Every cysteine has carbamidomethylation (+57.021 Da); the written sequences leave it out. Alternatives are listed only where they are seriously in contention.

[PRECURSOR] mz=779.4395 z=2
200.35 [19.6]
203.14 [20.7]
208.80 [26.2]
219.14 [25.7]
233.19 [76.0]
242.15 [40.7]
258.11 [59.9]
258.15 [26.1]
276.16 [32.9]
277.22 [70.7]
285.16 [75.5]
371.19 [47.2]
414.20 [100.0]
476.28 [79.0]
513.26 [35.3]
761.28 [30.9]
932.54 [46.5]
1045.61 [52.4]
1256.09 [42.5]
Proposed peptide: (carb)-LQEVIETLLSLEK (confidence 90%)
Mods: carbamylation on the N-terminus
Monoisotopic mass: 1556.8661 Da
Error: -1.1 ppm
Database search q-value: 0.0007
Taxon: Homo sapiens
Measured neutral mass: 1556.864 Da
Order taken from the database: L1-Q2, E6-L9, S10-L11, E12-K13
Peak identities: 414.20 [b3+], 476.28 [y4+], 285.16 [b2+], 258.11 [QE internal], 1045.61 [y9+], 932.54 [y8+], 513.26 [b4+], 276.16 [y2+], 258.15 [y2-H2O+]

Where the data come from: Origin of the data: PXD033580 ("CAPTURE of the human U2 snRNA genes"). Sample origin: Homo sapiens. Sample conditions: strain: HEK293 stably expressing dCas9BAP and BirA; material: crosslinked chromatin; treatment: no guide (dCas9 alone); extract: streptavidin pull-down of biotinylated dCas9 (CAPTURE). Protein cleavage by trypsin. Spectra from Q Exactive, fragmentation method HCD.